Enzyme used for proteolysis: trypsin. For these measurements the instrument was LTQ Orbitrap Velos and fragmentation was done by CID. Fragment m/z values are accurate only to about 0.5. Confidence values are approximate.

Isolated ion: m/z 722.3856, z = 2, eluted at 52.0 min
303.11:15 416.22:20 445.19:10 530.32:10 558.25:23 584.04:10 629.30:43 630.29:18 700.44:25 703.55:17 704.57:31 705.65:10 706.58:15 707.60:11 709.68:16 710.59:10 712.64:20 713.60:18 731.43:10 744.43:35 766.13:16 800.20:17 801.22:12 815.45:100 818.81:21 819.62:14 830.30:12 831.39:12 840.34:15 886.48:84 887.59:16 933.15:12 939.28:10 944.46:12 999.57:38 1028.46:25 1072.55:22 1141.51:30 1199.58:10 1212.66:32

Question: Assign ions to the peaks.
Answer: 303.11 [y3] | 416.22 [y4] | 744.43 [y7] | 815.45 [y8] | 886.48 [y9] | 999.57 [y10] | 445.19 [b4] | 558.25 [b5] | 700.44 [b7] | 1028.46 [b10] | 1141.51 [b11] | 1212.66 [b12] | 530.32 [a5] | 629.30 [b6 or y6] | 887.59 [y9 isotope]

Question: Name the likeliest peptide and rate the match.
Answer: MAEILAADNVIAGR
Certainty: firm, 99%

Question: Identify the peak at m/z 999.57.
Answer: At m/z 999.57 the ion is y10, which denotes the last 10 residues (LAADNVIAGR), charge 1+.